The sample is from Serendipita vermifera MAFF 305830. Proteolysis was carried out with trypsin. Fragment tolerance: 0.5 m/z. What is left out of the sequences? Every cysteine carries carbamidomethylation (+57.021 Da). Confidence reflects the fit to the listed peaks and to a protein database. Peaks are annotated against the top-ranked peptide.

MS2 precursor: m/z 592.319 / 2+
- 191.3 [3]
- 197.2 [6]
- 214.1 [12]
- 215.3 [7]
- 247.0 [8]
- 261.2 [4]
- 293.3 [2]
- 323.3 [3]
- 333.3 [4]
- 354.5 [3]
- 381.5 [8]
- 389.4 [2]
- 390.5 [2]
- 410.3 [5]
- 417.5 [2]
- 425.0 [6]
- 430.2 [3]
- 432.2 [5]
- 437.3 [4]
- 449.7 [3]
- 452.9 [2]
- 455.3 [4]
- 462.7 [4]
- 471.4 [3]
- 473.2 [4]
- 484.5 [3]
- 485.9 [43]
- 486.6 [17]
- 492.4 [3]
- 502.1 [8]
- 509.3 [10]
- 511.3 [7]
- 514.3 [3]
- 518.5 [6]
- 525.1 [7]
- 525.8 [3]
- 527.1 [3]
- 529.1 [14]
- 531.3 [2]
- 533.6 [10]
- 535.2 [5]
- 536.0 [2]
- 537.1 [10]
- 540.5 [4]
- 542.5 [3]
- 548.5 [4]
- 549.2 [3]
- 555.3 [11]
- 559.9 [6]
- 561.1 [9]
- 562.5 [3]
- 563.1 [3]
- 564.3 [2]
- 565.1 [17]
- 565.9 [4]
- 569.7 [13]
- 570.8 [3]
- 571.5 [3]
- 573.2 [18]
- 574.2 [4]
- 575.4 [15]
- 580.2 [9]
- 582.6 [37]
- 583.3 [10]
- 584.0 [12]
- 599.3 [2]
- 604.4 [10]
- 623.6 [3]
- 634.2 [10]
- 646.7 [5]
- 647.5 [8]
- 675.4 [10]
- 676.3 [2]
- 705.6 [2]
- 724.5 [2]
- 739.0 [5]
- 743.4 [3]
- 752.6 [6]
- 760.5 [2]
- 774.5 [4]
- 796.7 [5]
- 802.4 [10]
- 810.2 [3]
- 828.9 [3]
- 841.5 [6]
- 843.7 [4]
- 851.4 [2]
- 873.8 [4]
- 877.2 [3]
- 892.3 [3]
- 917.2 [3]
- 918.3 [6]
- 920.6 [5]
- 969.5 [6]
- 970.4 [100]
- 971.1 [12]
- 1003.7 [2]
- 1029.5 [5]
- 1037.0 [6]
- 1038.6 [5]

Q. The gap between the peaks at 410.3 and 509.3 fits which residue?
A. The step is 99.0; valine (V) has residue mass 99.1 and matches it.

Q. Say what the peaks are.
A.
m/z 970.4: y10
m/z 485.9: y10++
m/z 214.1: b2
m/z 675.4: y7
m/z 604.4: y6
m/z 509.3: b5
m/z 583.3: precursor-H2O++
m/z 580.2: b6
m/z 197.2: b2-NH3
m/z 410.3: b4
m/z 774.5: y8
m/z 333.3: y3
m/z 562.5: b6-H2O
m/z 492.4: b5-NH3
m/z 676.3: y7 13C
m/z 851.4: b9

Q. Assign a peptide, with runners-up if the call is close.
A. VNPVVAAAEDAK
Probability correct: 99%

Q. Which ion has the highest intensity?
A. The signal at m/z 970.4 is annotated y10: the last 10 residues (PVVAAAEDAK), charge 1+.